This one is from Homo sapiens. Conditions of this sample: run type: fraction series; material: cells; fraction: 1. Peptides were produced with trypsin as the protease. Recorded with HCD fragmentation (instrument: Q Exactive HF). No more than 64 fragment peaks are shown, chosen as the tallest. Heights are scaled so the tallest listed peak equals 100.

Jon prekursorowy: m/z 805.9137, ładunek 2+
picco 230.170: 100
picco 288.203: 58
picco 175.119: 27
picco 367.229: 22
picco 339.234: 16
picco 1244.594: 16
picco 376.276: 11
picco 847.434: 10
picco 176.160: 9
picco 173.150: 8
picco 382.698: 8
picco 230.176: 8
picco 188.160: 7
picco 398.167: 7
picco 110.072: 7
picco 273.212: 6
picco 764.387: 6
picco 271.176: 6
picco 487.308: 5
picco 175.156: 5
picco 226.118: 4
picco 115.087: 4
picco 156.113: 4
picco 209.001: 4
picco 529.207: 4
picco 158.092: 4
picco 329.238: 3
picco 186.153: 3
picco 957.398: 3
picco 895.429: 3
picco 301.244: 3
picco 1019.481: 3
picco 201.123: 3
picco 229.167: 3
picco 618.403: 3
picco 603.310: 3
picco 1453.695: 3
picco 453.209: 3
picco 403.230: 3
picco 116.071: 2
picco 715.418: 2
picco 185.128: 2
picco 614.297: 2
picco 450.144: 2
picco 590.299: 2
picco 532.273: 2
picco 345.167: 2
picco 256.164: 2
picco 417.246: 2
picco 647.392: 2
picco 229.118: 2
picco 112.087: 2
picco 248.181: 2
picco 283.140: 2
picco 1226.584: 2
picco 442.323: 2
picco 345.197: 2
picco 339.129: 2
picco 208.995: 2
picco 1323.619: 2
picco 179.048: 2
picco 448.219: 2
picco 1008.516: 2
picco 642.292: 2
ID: [TMT6plex]-HPQGDMIAEDIR (confidence 0.99)
Formula: C65[13C]4H112N19[15N]O22S | Calculated monoisotopic mass: 1609.8085 Da | Mass error: +2.7 ppm | Taxon: Homo sapiens | Order not shown by the fragments: P2-Q3, G4-D5
Marked peaks:
picco 230.170: 100 [cleaved tag]
picco 288.203: 58 [y2]
picco 175.119: 27 [y1]
picco 367.229: 22 [b1]
picco 339.234: 16 [a1]
picco 1244.594: 16 [y11]
picco 376.276: 11 [?]
picco 847.434: 10 [y7]
picco 176.160: 9 [?]
picco 173.150: 8 [?]
picco 382.698: 8 [?]
picco 230.176: 8 [?]
picco 188.160: 7 [?]
picco 398.167: 7 [internal PQGD]
picco 110.072: 7 [imm(H)]
picco 273.212: 6 [?]
picco 764.387: 6 [b5]
picco 271.176: 6 [y2-NH3]
picco 487.308: 5 [?]
picco 175.156: 5 [?]
picco 226.118: 4 [internal PQ]
picco 115.087: 4 [?]
picco 156.113: 4 [?]
picco 209.001: 4 [?]
picco 529.207: 4 [internal PQGDM]
picco 158.092: 4 [y1-NH3]
picco 329.238: 3 [?]
picco 186.153: 3 [?]
picco 957.398: 3 [?]
picco 895.429: 3 [b6]
picco 301.244: 3 [?]
picco 1019.481: 3 [y9]
picco 201.123: 3 [internal DI-CO]
picco 229.167: 3 [?]
picco 618.403: 3 [?]
picco 603.310: 3 [y5]
picco 1453.695: 3 [?]
picco 453.209: 3 [?]
picco 403.230: 3 [y3]
picco 116.071: 2 [?]
picco 715.418: 2 [?]
picco 185.128: 2 [internal IA]
picco 614.297: 2 [?]
picco 450.144: 2 [?]
picco 590.299: 2 [?]
picco 532.273: 2 [y4]
picco 345.167: 2 [?]
picco 256.164: 2 [?]
picco 417.246: 2 [?]
picco 647.392: 2 [?]
picco 229.118: 2 [internal DI]
picco 112.087: 2 [imm(R-NH3)]
picco 248.181: 2 [?]
picco 283.140: 2 [internal PQG]
picco 1226.584: 2 [y11-H2O]
picco 442.323: 2 [?]
picco 345.197: 2 [?]
picco 339.129: 2 [?]
picco 208.995: 2 [?]
picco 1323.619: 2 [b10]
picco 179.048: 2 [?]
picco 448.219: 2 [b6++]
picco 1008.516: 2 [b7]
picco 642.292: 2 [internal PQGDMI]